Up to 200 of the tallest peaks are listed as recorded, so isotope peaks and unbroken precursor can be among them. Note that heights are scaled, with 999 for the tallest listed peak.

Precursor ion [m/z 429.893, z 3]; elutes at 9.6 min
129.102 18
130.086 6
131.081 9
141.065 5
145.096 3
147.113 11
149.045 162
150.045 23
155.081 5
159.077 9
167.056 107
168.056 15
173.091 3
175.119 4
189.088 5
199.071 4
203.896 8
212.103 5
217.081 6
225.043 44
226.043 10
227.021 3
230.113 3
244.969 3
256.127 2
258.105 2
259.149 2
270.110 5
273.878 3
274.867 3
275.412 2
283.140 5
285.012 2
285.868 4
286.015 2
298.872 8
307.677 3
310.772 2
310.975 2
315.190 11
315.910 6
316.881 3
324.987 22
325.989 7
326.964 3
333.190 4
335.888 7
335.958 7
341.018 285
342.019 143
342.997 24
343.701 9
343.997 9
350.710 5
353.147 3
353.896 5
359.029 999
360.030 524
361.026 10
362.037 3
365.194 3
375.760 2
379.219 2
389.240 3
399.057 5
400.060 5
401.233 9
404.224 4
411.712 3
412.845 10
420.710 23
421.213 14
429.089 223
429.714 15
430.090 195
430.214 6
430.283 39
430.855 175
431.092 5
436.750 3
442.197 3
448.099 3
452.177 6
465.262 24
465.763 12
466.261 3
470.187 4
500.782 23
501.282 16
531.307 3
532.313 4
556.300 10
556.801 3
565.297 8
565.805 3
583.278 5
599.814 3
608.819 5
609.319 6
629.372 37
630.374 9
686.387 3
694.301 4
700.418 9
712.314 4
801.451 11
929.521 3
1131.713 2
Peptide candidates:
1. ASEAGATAPKASAR - fairly high
Modifications: none | Molecular formula: C52H90N18O20 | Bond coverage: 12 of 13 | Organism: Homo sapiens | Precursor neutral mass: 1286.657 Da
Identified fragments: 131.081: a2; 141.065: b2-H2O; 159.077: b2; 175.119: y1; 270.110: b3-H2O; 315.190: y6²⁺; 333.190: y3; 350.710: y7²⁺; 401.233: y8²⁺; 404.224: y4; 436.750: y9²⁺; 465.262: y10²⁺; 465.763: y10²⁺ isotope; 466.261: y10²⁺ 2nd isotope; 500.782: y11²⁺; 501.282: y11²⁺ isotope; 532.313: y5; 556.300: y12-H2O²⁺; 556.801: y12-H2O²⁺ isotope; 565.297: y12²⁺; 599.814: y13-H2O²⁺; 608.819: y13²⁺; 609.319: y13²⁺ isotope; 629.372: y6; 630.374: y6 isotope; 700.418: y7; 801.451: y8; 929.521: y10

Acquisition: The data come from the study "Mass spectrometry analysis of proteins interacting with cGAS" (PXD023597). The sample analysed here came from Homo sapiens. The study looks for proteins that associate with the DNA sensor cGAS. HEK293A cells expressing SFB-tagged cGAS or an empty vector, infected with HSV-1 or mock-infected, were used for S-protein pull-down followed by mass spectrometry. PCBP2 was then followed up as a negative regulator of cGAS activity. Experimental condition: strain: HEK293A; material: cell lysate immunoprecipitate; extract: S-protein agarose pull-down, SDS-PAGE gel slices, trypsin digest. Proteins were subjected to digestion with trypsin. Data were collected with HCD fragmentation on LTQ Orbitrap Elite.